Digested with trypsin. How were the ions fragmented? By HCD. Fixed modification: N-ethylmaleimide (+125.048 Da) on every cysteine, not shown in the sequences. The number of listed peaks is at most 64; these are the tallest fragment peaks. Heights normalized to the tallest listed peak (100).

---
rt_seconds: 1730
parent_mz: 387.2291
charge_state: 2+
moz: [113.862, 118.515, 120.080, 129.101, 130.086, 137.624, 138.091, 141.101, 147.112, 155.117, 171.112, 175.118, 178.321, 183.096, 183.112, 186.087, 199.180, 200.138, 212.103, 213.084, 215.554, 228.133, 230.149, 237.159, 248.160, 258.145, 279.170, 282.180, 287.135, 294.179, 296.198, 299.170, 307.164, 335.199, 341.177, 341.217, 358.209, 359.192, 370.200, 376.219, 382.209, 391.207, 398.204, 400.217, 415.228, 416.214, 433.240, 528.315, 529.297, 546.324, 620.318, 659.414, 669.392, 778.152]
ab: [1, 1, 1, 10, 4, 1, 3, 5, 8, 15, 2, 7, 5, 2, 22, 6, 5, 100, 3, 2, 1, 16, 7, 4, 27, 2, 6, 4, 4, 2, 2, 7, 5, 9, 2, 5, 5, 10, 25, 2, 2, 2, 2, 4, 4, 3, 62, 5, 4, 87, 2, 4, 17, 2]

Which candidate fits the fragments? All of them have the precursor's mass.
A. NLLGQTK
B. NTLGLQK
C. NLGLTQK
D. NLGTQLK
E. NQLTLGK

A. Series b and y, matched ions: 8 for A, 2 for B, 5 for C, 4 for D and 2 for E.

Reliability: confident, 99%
Peak identities:
147.112,y1
248.160,y2
376.219,y3
433.240,y4
546.324,y5
659.414,y6
228.133,b2
341.217,b3
129.101,y1-H2O
130.086,y1-NH3
230.149,y2-H2O
358.209,y3-H2O
359.192,y3-NH3
415.228,y4-H2O
416.214,y4-NH3
528.315,y5-H2O
529.297,y5-NH3
200.138,a2
171.112,internal LG
186.087,internal GQ
287.135,internal GQT
299.170,internal LGQ
400.217,internal LGQT